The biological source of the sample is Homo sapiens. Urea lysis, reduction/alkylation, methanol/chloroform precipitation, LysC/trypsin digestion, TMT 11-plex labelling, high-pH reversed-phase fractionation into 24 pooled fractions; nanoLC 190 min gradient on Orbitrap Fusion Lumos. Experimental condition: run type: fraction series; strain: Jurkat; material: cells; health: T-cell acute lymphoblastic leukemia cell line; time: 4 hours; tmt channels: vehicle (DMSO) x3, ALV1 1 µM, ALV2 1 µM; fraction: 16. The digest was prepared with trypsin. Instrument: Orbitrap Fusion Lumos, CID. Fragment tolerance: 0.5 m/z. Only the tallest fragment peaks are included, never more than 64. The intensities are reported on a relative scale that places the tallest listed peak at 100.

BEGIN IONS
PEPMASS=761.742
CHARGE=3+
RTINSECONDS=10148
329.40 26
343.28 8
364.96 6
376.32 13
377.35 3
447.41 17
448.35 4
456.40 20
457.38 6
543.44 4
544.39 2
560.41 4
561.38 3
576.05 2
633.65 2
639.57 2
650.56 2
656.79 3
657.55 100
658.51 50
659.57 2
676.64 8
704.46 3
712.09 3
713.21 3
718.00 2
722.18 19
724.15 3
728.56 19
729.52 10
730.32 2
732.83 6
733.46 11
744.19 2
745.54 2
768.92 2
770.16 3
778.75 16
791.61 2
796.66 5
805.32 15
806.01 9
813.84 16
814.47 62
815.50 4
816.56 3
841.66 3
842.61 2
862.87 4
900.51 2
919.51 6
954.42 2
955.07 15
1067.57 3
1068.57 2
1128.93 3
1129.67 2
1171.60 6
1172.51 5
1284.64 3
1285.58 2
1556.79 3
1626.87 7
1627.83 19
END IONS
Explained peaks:
ion	m/z
y1 +K(+229.16)	376.32
y2 +A	447.41
y3 +L	560.41
y4 +P	657.55
y6 +LA	841.66
b1 +(+229.16)-I	343.28
b2 +I	456.40
b8	1067.57
b11²⁺ +TNC(+57.02)	722.18
y10-H2O²⁺	650.56
y4²⁺ or b4²⁺	329.40
y5 or b5	728.56
y12²⁺ or b12²⁺	778.75
y13²⁺ or b13²⁺	813.84
y1 M+1	377.35
y2 M+1	448.35
b2 M+1	457.38
y4 M+1	658.51
y6 M+1	842.61
b8 M+1	1068.57
ID: (+229.16)-IISNASC(+47.98)TTNC(+57.02)LAPLAK(+229.16) 60%
Observed mass: 2282.204 Da